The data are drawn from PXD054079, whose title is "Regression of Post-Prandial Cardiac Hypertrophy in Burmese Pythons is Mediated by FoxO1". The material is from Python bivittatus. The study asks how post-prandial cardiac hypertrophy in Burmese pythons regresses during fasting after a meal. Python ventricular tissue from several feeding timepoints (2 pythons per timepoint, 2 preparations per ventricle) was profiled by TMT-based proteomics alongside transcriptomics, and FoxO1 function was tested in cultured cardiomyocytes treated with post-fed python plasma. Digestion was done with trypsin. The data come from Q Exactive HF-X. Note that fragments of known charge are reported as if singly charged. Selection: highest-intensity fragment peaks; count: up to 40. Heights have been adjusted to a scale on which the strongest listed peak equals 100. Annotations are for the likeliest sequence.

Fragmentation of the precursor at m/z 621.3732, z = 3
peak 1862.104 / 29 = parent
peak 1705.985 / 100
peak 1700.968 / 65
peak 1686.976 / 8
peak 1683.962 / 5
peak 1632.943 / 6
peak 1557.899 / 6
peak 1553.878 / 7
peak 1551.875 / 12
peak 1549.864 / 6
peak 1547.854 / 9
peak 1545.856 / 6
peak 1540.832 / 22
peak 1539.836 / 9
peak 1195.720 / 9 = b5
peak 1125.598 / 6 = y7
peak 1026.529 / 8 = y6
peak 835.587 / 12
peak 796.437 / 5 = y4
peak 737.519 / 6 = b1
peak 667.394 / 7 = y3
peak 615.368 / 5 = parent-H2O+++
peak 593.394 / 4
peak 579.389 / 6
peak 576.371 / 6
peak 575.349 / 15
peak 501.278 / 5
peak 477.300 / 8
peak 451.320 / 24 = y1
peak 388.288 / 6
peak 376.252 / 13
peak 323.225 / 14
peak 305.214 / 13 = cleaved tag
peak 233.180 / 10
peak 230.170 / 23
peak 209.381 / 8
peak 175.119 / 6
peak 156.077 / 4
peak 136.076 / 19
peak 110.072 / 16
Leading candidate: [TMTpro]-K[TMTpro]VTEESEK[TMTpro]
Confidence: 90%
Modified residues: a TMTpro tag on the N-terminus, a TMTpro tag on K1 and a TMTpro tag on K8
Molecular formula: C63[13C]21H143N13[15N]6O26
Precursor error: -0.0 ppm
Intensity explained: 20%
Bond coverage: 5 of 7
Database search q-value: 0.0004
Protein match: Dystonin (DST, A0A9F5N2J8)